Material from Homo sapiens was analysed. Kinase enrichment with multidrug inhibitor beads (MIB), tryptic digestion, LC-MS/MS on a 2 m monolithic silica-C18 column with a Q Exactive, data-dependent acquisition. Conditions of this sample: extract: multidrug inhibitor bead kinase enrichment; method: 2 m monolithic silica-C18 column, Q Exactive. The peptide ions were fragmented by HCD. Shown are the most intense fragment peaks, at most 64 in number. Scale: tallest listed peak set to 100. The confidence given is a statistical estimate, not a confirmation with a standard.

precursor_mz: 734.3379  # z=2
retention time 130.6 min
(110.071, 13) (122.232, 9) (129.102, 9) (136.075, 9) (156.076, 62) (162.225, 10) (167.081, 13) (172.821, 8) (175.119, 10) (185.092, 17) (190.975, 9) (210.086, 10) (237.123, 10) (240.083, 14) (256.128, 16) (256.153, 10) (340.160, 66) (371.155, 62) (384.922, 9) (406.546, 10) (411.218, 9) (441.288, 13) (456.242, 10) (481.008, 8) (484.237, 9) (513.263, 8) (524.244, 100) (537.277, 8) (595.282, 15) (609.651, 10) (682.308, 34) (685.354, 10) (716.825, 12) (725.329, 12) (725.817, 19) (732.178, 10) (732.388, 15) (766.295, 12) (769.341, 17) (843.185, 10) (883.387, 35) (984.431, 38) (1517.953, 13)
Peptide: PSADLTNSSAPSPSH (prob. 99%)
Mods: none | Chemical formula: C60H94N18O25 | Backbone bonds with an ion: 11 of 14 | Protein match: Serine/threonine-protein kinase MARK2 (MARK2, Q7KZI7) | Residues: 379-393 | Organism: Homo sapiens | Order not shown by the fragments: P1-S2, P11-S12, P13-S14
Matched peaks: 156.076: y1, 340.160: y3, 524.244: y5, 595.282: y6, 682.308: y7, 769.341: y8, 883.387: y9, 984.431: y10, 185.092: b2, 256.128: b3, 371.155: b4, 484.237: b5, 167.081: b2-18, 456.242: a5, 725.329: parent-18(2+), 725.817: parent-17(2+), 110.071: Imm-H